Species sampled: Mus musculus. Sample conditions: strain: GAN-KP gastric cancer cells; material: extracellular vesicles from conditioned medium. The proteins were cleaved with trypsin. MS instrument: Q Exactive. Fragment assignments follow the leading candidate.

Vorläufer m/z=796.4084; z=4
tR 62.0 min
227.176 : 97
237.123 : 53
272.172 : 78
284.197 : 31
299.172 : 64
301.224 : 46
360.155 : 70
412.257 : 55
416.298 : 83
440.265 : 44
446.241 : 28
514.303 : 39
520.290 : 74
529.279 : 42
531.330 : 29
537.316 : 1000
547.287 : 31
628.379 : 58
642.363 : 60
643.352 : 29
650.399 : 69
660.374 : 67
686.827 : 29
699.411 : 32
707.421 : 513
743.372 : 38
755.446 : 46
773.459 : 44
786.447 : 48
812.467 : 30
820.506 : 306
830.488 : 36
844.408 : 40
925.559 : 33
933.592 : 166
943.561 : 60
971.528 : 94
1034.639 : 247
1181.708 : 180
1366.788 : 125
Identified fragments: {"416.298": "y3 +IRK", "531.330": "y4 +D", "628.379": "y5 +P", "699.411": "y6 +A", "786.447": "y7 +S", "971.528": "y9 +GQ", "514.303": "y4-NH3", "643.352": "y12-NH3++", "237.123": "a2"}
Interpretation: YTPFDPTSEGQRASVIMAFIGQSAPDIRK
ID confidence: low, 60%
Precursor neutral mass: 3181.604 Da